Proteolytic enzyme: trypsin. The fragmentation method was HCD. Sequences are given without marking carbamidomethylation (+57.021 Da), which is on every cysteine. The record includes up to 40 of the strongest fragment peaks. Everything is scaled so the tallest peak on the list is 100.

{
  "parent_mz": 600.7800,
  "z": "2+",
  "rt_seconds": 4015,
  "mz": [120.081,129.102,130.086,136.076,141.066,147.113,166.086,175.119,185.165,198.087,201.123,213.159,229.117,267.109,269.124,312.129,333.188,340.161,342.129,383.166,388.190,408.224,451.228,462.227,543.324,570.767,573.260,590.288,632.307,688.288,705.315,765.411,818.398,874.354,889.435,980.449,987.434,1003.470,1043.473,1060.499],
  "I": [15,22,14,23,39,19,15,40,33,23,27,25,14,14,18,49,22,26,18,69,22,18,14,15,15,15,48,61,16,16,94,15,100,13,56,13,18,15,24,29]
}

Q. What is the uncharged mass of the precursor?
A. 1199.545 Da, where the mass equals 2 times (m/z − 1.00728).

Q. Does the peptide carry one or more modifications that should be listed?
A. Yes, the peptide has carbamylation on the N-terminus.

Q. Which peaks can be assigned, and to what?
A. 141.066: b1, 175.119: y1, 198.087: b2, 201.123: int. LD-CO, 229.117: int. LD, 312.129: b3, 333.188: y3, 383.166: b4, 462.227: y4, 573.260: y5-NH3, 590.288: y5, 688.288: y6-NH3, 705.315: y6, 818.398: y7, 889.435: y8, 1003.470: y9, 1043.473: y10-NH3, 1060.499: y10

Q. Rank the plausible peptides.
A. (carb)-PGNALDQESAR - confident

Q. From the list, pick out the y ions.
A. y1, y3, y4, y5, y6, y7, y8, y9 and y10.

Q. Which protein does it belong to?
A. Exosome complex exonuclease RRP44 (DIS3, Q9Y2L1), residues 515 to 525.

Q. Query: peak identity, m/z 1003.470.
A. Assignment for m/z 1003.470: y9, i.e. the last 9 residues (NALDQESAR), charge 1+.